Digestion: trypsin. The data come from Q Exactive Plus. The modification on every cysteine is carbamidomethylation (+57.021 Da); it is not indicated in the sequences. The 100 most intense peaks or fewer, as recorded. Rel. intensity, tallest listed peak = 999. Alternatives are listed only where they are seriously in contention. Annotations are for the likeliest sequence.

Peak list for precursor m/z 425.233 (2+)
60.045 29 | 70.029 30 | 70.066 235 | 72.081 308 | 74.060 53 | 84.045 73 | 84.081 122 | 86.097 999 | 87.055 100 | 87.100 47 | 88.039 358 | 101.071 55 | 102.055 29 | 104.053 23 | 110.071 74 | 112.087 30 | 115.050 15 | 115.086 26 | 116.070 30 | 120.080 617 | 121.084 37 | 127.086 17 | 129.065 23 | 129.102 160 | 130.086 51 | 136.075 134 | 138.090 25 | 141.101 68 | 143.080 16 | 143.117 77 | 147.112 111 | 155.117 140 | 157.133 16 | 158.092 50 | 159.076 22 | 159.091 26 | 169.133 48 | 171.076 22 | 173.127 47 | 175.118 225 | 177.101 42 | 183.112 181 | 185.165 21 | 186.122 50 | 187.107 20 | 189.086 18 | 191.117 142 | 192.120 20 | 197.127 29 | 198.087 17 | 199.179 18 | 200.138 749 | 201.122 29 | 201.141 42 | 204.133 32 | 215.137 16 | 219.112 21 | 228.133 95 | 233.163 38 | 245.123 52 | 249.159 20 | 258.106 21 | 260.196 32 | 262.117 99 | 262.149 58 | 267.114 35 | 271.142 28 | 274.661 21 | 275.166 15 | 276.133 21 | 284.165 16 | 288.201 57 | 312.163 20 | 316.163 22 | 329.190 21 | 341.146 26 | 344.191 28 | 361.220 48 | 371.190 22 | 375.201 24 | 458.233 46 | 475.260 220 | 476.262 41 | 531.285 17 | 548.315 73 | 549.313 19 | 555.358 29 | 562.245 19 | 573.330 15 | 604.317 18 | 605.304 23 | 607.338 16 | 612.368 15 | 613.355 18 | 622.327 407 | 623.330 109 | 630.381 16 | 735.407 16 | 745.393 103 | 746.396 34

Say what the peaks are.
175.118,y1
262.149,y2
361.220,y3
475.260,y4
622.327,y5
735.407,y6
228.133,b2
375.201,b3
158.092,y1-NH3
245.123,y2-NH3
344.191,y3-NH3
458.233,y4-NH3
604.317,y5-H2O
605.304,y5-NH3
87.055,a1
200.138,a2
187.107,internal VS
262.117,internal FN
60.045,immonium S
72.081,immonium V
86.097,immonium L/I
112.087,immonium R-NH3
120.080,immonium F
87.100,immonium L/I M+1
121.084,immonium F M+1
201.141,a2 M+1
476.262,y4 M+1
623.330,y5 M+1

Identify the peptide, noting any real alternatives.
NLFNVSR (almost certain)

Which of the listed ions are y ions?
y1, y2, y3, y4, y5 and y6.

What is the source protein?
Translation initiation factor beta propellor-like domain-containing protein (PTTT1_LOCUS53453, A0A8J9TFC3), residues 26 to 32.

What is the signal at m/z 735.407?
m/z 735.407 corresponds to y6, i.e. the last 6 residues (LFNVSR), charge 1+.

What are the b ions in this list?
b2 and b3.